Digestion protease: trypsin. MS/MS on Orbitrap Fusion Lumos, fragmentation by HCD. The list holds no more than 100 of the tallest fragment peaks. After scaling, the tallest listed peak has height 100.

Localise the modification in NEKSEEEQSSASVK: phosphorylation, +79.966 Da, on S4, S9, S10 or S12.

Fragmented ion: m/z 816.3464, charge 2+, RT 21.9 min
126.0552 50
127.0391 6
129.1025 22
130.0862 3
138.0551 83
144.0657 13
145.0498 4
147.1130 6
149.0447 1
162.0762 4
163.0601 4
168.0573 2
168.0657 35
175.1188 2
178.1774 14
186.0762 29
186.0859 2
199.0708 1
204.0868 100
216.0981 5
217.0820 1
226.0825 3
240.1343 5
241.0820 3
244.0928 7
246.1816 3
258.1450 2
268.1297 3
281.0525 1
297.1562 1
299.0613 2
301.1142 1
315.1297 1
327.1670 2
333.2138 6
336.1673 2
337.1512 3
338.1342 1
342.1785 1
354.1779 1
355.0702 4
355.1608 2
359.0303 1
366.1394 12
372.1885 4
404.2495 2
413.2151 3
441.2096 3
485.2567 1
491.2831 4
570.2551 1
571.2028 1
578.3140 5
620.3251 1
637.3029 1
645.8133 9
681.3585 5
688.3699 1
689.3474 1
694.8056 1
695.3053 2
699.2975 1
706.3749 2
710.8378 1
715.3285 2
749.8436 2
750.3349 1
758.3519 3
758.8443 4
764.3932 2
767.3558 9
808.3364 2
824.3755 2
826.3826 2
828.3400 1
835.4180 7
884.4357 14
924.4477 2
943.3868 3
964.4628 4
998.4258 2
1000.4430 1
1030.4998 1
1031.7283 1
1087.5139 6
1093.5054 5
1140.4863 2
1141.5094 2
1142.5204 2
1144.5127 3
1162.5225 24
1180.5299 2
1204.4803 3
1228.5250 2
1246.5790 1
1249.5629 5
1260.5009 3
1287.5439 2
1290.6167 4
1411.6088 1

The assignment to S4 agrees with y6 at 578.3140, y8 at 835.4180 and y10 at 1093.5054, while the assignment to S9 does not. Modification at S4 explains y6 at 578.3140, y8 at 835.4180 and y10 at 1093.5054; modification at S10 does not. ion(s): y3 at 333.2138, y8 at 835.4180 and y10 at 1093.5054 | fits: S4 | does not fit: S12. site: S4 | peptide: NEKS(ph)EEEQSSASVK.

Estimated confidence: 99%
Ion assignments:
* 147.1130 = y1
* 246.1816 = y2
* 333.2138 = y3
* 404.2495 = y4
* 491.2831 = y5
* 578.3140 = y6
* 706.3749 = y7
* 835.4180 = y8
* 964.4628 = y9
* 1093.5054 = y10
* 1260.5009 = y11
* 694.8056 = y12^2+
* 244.0928 = b2
* 372.1885 = b3
* 571.2028 = b9^2+
* 129.1025 = y1-H2O
* 130.0862 = y1-NH3
* 688.3699 = y7-H2O
* 689.3474 = y7-NH3
* 1162.5225 = y11-H3PO4
* 1290.6167 = y12-H3PO4
* 645.8133 = y12-H3PO4^2+
* 226.0825 = b2-H2O
* 354.1779 = b3-H2O
* 355.1608 = b3-NH3
* 441.2096 = b4-H3PO4
* 570.2551 = b5-H3PO4
* 699.2975 = b6-H3PO4
* 828.3400 = b7-H3PO4
* 216.0981 = a2
* 767.3558 = precursor-H3PO4^2+
* 240.1343 = internal ASV-H2O
* 258.1450 = internal ASV
* 695.3053 = y12^2+ isotope